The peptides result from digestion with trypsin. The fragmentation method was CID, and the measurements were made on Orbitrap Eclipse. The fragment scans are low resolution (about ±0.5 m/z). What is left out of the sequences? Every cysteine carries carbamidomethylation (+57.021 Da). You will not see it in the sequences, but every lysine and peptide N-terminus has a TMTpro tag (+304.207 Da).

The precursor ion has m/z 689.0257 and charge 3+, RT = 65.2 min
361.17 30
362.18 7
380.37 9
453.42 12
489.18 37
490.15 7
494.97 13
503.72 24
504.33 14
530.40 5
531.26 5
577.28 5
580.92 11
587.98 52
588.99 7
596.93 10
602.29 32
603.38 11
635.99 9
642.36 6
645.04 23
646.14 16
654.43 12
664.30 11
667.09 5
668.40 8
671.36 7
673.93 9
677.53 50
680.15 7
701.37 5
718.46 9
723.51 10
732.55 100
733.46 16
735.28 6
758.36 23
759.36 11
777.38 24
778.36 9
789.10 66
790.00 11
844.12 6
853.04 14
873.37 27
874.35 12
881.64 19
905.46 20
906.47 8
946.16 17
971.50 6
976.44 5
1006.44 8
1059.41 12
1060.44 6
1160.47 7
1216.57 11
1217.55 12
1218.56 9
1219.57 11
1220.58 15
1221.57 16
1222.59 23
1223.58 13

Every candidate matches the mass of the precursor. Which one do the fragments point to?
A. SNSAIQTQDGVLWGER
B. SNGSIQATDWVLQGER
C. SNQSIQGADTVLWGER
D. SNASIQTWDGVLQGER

Final answer: D, SNASIQTWDGVLQGER. Matching b and y ions: 13 for A, 5 for B, 3 for C and 16 for D.

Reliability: high
Peak assignments: y3 361.17, y3 iso1 362.18, y4 489.18, y4 iso1 490.15, y9(2+) 530.40, b3 577.28, y10(2+) 580.92, b8-H2O(2+) 587.98, b8(2+) 596.93, y5 602.29, y5 iso1 603.38, y11(2+) 645.04, b9(2+) 654.43, b4 664.30, b10-H2O(2+) 673.93, b11-H2O(2+) 723.51, b11(2+) 732.55, y7 758.36, b5 777.38, b5 iso1 778.36, b12(2+) 789.10, b13-H2O(2+) 844.12, b13(2+) 853.04, y8 873.37, y8 iso1 874.35, b14(2+) 881.64, b6 905.46, b6 iso1 906.47, b15(2+) 946.16, b7 1006.44, y9 1059.41, y9 iso1 1060.44, y10 1160.47